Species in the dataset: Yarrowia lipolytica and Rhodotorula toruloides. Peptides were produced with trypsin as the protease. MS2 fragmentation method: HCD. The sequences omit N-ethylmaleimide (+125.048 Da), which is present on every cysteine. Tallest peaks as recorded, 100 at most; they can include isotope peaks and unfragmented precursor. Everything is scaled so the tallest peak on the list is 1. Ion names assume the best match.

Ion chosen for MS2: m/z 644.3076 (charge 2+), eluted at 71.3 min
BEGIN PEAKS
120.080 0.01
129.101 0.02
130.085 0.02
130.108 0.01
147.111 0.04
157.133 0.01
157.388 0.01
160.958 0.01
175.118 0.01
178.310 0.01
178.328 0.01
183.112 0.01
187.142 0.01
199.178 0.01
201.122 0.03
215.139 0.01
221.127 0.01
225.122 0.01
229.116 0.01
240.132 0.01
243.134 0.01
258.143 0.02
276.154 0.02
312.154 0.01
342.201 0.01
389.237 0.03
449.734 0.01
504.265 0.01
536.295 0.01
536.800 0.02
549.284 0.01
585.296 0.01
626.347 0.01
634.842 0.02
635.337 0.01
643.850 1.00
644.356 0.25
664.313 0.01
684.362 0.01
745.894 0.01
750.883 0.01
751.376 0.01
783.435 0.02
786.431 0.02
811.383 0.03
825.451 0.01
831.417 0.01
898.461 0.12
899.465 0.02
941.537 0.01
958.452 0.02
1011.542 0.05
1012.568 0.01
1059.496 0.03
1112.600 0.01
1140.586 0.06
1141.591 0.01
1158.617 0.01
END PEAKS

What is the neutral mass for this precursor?
1286.601 Da = 2 × (m/z − 1.00728).

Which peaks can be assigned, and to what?
| m/z | ion |
|---|---|
| 147.111 | y1 |
| 1059.496 | y9 |
| 811.383 | y7 |
| 201.122 | a2 |
| 129.101 | y1-18 |
| 130.085 | y1-17 |
| 958.452 | y8 |
| 120.080 | F immonium |
| 664.313 | y6 |
| 229.116 | b2 |
| 312.154 | b3-18 |
| 549.284 | y5 |

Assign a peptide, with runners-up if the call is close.
1) EVTFFDDLSSK (0.99)

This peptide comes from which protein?
Transcription regulator PAB1642 (Rt10032_c02g1196, A0A511KA25, Rhodotorula toruloides), residues 92 to 102; the same sequence is also encoded elsewhere (other genes: 3).

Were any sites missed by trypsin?
Missed cleavages: none.